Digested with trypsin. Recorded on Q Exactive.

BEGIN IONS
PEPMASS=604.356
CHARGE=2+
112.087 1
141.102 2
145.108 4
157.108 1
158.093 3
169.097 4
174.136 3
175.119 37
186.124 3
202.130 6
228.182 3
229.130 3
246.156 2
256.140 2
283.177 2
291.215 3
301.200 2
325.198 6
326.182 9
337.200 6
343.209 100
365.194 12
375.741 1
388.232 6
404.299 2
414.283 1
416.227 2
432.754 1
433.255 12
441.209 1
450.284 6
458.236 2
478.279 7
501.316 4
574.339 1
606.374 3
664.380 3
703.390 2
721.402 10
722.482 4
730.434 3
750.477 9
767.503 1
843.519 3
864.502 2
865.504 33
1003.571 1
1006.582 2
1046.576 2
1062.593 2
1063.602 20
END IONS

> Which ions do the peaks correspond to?
112.087,imm R-NH3
141.102,int. PA-CO
145.108,tag ion
157.108,y1-H2O
158.093,y1-NH3
169.097,int. PA
174.136,a1
175.119,y1
202.130,b1
229.130,y2-NH3
246.156,y2
325.198,y3-H2O
326.182,y3-NH3
337.200,a2
343.209,y3
365.194,b2
375.741,b4^2
388.232,int. K(itraq4)D
433.255,b5^2
441.209,y4-NH3
450.284,a3
458.236,y4
478.279,b3
501.316,int. LK(itraq4)D
664.380,int. YLK(itraq4)D
722.482,a4
730.434,y5
750.477,b4
843.519,y6
865.504,b5
1006.582,y7

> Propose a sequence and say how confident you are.
  (itraq4)-GYLK(itraq4)DPAR	99%

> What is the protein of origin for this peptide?
Long-chain-fatty-acid--CoA ligase 1 (Acsl1, P41216), residues 519 to 526.

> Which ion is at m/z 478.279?
You are looking at b3 at m/z 478.279, which corresponds to the first 3 residues (GYL), charge 1+.